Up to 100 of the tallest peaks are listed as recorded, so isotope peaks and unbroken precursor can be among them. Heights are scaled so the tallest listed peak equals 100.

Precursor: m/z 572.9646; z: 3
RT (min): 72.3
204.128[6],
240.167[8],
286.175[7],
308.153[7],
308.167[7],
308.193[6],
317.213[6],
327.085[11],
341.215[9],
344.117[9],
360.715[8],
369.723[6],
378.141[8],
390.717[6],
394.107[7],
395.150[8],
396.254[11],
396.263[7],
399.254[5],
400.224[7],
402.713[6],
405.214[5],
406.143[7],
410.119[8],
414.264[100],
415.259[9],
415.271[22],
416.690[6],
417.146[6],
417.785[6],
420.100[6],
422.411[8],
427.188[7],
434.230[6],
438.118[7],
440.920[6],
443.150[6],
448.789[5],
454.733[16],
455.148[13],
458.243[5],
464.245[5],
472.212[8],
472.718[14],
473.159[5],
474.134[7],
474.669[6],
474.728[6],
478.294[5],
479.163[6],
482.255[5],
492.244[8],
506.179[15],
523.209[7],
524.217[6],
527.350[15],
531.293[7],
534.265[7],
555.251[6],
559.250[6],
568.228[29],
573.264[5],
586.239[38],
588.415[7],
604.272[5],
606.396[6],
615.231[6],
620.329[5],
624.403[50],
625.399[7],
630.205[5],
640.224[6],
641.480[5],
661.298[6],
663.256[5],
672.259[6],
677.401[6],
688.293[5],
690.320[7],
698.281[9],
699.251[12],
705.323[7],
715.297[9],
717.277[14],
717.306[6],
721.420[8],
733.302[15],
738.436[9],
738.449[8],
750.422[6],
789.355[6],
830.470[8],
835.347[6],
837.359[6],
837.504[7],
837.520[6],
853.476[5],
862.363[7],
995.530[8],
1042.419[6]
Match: ENDNLFFVNPIPLGK
P(correct): 99%
Formula: C80H121N19O23; Theoretical neutral mass: 1715.8883 Da; Precursor error: -9.5 ppm; Bonds covered: 9 of 14; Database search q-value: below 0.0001; Precursor neutral mass: 1715.872 Da; Stretches of unproven order: E1-N4, L13-K15
Explained peaks: PIP internal 308.19, y3 317.21, NDN internal 344.12, y7²⁺ 369.72, y4-H2O 396.25, y4 414.26, y4 M+1 415.27, b4-H2O 455.15, b4 473.16, PIPLG internal 478.29, y5 527.35, b5-H2O 568.23, b5 586.24, y6 624.40, b6-H2O 715.30, y7-NH3 721.42, b6 733.30, y7 738.45, y8 837.52, b7-H2O 862.36

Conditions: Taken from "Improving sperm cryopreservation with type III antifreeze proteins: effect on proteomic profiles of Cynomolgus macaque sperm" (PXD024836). Recorded for this sample: organism: Macaca fascicularis; material: sperm. Digestion protease: trypsin. MS used: timsTOF Pro.